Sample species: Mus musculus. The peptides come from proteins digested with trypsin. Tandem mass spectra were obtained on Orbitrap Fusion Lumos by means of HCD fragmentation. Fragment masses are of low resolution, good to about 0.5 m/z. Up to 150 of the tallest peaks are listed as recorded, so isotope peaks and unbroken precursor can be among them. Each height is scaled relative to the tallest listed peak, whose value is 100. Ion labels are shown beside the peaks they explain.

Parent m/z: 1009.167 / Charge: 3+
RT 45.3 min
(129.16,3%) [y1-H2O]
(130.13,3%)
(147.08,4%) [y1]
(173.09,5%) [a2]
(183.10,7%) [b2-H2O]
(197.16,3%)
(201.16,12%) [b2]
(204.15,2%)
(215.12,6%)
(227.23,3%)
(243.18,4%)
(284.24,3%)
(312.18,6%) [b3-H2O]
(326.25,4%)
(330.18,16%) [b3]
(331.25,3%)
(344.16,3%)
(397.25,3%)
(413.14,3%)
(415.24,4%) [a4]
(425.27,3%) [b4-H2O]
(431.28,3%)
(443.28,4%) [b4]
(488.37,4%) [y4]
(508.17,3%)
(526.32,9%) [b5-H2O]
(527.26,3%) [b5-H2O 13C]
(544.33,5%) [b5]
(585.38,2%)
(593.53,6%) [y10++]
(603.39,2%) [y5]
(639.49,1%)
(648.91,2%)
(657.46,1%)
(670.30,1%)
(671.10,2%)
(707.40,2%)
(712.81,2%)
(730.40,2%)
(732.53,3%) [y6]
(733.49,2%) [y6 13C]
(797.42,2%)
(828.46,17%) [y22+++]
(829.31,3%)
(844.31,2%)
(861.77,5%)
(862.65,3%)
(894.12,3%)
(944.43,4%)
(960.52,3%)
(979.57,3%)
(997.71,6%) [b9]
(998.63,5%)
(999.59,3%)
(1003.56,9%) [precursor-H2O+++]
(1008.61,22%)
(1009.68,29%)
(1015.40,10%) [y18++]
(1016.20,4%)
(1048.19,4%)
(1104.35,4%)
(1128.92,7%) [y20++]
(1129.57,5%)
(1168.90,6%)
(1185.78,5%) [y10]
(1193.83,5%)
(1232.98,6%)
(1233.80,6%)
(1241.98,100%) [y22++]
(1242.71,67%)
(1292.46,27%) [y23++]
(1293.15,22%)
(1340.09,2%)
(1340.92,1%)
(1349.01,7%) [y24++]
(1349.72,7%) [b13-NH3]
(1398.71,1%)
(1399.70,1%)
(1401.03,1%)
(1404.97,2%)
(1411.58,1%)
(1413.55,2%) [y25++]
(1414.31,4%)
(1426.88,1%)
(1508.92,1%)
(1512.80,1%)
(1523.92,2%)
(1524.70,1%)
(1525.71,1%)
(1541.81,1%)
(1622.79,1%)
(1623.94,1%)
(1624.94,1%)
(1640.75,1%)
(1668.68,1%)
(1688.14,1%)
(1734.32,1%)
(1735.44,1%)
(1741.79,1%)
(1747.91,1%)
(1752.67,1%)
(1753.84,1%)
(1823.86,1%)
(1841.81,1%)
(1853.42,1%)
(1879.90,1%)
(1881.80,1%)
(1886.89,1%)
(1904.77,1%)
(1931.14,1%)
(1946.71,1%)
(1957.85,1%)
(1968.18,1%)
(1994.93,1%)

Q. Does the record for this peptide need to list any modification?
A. Modifications to report: none.

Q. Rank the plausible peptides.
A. EAELTPENIAAAREESEPEVKEDVIEK, probability 99%

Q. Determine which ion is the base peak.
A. Identity of m/z 1241.98: y22++ - the last 22 residues (PENIAAAREESEPEVKEDVIEK), charge 2+.

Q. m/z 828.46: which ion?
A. That's y22+++ at m/z 828.46, in other words the last 22 residues (PENIAAAREESEPEVKEDVIEK), charge 3+.

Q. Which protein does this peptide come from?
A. Microtubule-associated protein 1A (Map1a, Q9QYR6), residues 629 to 655.

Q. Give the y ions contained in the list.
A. y1, y4, y5, y6, y10, y18, y20, y22, y23, y24 and y25.